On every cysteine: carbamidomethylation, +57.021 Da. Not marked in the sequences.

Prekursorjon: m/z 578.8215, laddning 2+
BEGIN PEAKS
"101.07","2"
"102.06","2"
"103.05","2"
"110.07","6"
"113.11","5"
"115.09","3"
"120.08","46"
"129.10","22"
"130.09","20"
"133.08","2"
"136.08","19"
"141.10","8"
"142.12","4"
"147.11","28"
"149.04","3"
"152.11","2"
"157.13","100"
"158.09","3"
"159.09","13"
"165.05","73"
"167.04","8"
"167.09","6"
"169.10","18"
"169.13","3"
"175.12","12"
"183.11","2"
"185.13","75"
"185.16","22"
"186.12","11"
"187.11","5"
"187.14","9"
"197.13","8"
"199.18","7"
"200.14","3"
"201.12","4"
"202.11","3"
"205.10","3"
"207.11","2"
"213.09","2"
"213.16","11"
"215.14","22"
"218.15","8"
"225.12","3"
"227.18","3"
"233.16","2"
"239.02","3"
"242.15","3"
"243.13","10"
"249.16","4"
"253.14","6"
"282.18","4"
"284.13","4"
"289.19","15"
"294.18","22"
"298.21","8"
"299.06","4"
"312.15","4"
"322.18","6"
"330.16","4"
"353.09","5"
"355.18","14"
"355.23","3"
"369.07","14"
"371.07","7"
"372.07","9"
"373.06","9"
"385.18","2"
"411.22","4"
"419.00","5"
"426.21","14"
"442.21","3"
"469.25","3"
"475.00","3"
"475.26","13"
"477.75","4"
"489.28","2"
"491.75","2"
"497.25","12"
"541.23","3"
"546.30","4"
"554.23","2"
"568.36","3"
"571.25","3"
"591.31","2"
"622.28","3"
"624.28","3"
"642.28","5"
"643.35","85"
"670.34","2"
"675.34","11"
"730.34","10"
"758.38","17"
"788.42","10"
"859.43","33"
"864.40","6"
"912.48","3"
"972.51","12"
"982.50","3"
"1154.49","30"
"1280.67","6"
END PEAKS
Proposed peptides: {"ALLTDPAWAAK": 0.99}
Explained intensity: 55%
Bonds covered: 9 of 10
Observed mass: 1155.628 Da
Identified fragments:
- a2, 157.13
- y6, 643.35
- b2, 185.13
- y8, 859.43
- y1, 147.11
- int. LT, 215.14
- y1-H2O, 129.10
- y1-NH3, 130.09
- int. PA, 169.10
- y7, 758.38
- y3, 289.19
- int. PAWA, 426.21
- int. PAW, 355.18
- y4, 475.26
- imm. W, 159.09
- y9, 972.51
- int. PAWAA, 497.25
- int. LT-CO, 187.14
- y2, 218.15
- int. PA-CO, 141.10
- int. LT-H2O, 197.13
- b3, 298.21
- int. LL-CO, 199.18
- y6++, 322.18
- int. LTD-H2O, 312.15
- y9-H2O++, 477.75
- y5, 546.30
- int. LTD, 330.16
- int. DPA, 284.13
- y2-NH3, 201.12
- int. LL, 227.18
- y2-H2O, 200.14
- int. DP, 213.09

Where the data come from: Proteolytic enzyme: trypsin. Acquisition instrument: Q Exactive. Fragments with a clear isotope pattern were recalculated as singly charged ions.